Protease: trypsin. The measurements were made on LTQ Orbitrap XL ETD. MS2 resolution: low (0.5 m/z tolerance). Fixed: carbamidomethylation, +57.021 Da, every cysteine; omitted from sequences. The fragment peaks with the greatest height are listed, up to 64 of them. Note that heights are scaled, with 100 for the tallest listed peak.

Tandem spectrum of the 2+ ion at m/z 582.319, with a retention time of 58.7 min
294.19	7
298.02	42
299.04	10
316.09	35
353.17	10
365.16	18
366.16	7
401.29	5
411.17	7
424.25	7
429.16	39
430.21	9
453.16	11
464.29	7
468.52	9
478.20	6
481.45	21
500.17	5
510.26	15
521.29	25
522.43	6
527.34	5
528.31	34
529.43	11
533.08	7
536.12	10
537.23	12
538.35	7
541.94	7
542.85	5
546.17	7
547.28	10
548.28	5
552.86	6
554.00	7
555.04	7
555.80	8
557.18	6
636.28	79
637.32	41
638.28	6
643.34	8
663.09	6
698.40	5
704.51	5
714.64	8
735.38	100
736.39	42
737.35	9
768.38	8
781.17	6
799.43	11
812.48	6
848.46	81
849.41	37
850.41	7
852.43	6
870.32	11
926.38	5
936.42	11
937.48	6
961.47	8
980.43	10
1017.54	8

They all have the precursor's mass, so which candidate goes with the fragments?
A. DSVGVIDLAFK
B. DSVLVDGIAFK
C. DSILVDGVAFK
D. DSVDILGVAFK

C = DSILVDGVAFK. The b and y ions that match come to 8 for A, 8 for B, 17 for C and 10 for D.

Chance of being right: 0.99
What each peak is: 294.19 -> y2, 365.16 -> y3, 464.29 -> y4, 521.29 -> y5, 636.28 -> y6, 735.38 -> y7, 848.46 -> y8, 961.47 -> y9, 481.45 -> y9++, 316.09 -> b3, 429.16 -> b4, 528.31 -> b5, 643.34 -> b6, 799.43 -> b8, 870.32 -> b9, 1017.54 -> b10, 298.02 -> b3-H2O, 411.17 -> b4-H2O, 510.26 -> b5-H2O, 852.43 -> b9-H2O, 401.29 -> a4, 430.21 -> b4 isotope, 522.43 -> y5 isotope, 529.43 -> b5 isotope, 637.32 -> y6 isotope, 736.39 -> y7 isotope, 849.41 -> y8 isotope